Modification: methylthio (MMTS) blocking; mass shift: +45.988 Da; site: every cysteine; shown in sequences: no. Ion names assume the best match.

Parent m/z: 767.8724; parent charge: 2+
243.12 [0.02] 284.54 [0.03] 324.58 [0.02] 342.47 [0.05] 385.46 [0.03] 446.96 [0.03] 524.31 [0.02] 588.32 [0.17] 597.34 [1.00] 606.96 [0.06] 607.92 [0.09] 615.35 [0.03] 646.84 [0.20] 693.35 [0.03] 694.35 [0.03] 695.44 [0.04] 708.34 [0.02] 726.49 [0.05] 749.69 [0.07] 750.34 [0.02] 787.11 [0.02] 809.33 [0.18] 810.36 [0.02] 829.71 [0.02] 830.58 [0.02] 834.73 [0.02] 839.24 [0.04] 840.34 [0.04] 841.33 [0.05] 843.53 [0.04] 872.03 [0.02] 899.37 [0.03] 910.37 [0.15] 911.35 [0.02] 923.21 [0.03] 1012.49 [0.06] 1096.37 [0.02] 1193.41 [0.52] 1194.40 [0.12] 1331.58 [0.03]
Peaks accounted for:
y7+: 809.33
y8+ +T: 910.37
y9+ +W: 1096.37
y10+ +P: 1193.41
y11++ +V: 646.84
b2+ +EI: 243.12
b6+: 726.49
b11+: 1331.58
y10-H2O++: 588.32
b6-H2O+: 708.34
y10++ or a5+: 597.34
y7+ iso1: 810.36
y8+ iso1: 911.35
y10+ iso1: 1194.40
Top candidate: EIVPWTPCPVYGK
Certainty: 99%
Mods: only the fixed ones
Mass error: -3.7 ppm
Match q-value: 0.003
Source protein: MD-2-related lipid-recognition domain-containing protein (BEMITA_LOCUS12225, A0A9P0AIZ6)
Protein positions: 22-34
Protein's organism: Bemisia tabaci
Specificity: one end was not made by the enzyme
Residues whose order the peaks leave open: E1-I2, P7-Y11, G12-K13

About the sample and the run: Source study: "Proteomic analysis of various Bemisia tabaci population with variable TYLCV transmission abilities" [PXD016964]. The origin of the sample is Bemisia tabaci. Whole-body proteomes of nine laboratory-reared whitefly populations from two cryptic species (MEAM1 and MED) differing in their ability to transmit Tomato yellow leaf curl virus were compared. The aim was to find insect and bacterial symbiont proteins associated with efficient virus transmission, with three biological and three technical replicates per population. Recorded for this sample: material: whole adult insects; medium: cotton seedlings. Enzymatic digestion was performed using trypsin. Which instrument? LTQ Orbitrap Velos. Fragment m/z values are accurate only to about 0.5.